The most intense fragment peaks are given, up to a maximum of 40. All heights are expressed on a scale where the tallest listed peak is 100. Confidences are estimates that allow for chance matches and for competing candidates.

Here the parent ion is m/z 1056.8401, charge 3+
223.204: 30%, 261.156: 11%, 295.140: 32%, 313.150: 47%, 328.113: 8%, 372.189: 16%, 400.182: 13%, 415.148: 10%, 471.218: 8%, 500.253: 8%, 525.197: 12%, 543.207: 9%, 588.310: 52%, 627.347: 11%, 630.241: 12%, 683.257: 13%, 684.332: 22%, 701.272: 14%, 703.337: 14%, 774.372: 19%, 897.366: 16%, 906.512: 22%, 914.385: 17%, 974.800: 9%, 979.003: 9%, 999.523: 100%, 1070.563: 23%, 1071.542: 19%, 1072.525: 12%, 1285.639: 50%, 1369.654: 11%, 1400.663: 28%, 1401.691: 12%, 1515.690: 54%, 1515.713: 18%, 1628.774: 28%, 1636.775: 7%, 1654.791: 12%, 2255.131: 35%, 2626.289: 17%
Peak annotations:
261.156,y2
588.310,y5
703.337,y6
774.372,y7
999.523,y9
1070.563,y10
1285.639,y12
1400.663,y13
1515.713,y14
1628.774,y15
1071.542,y20++
2255.131,y21
2626.289,y25
328.113,b3
415.148,b4
543.207,b5
630.241,b6
701.272,b7
914.385,b9
372.189,y3-NH3
500.253,y4-NH3
525.197,b5-H2O
683.257,b7-H2O
897.366,b9-NH3
1636.775,b16-NH3
295.140,int(PSQ-H2O)
313.150,int(PSQ)
400.182,int(PSQS)
471.218,int(PSQSA)
Interpretation: DDPSQSANVLGEAQKLN(+0.98)DSQAPKADAQQNK
Assignment confidence: fairly high, 95%
Mods: deamidation on N17
Molecular formula: C129H210N40O53
Calculated monoisotopic mass: 3167.4967 Da
Error: +0.6 ppm
Intensity explained: 76%
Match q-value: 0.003
Species: Staphylococcus aureus
Neutral mass: 3167.498 Da

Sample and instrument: The analysed material came from Saccharomyces cerevisiae. The enzyme used for digestion was trypsin. The instrument in this experiment was Q Exactive HF. Fragment m/z values are singly charged equivalents where a charge could be assigned, and as recorded otherwise.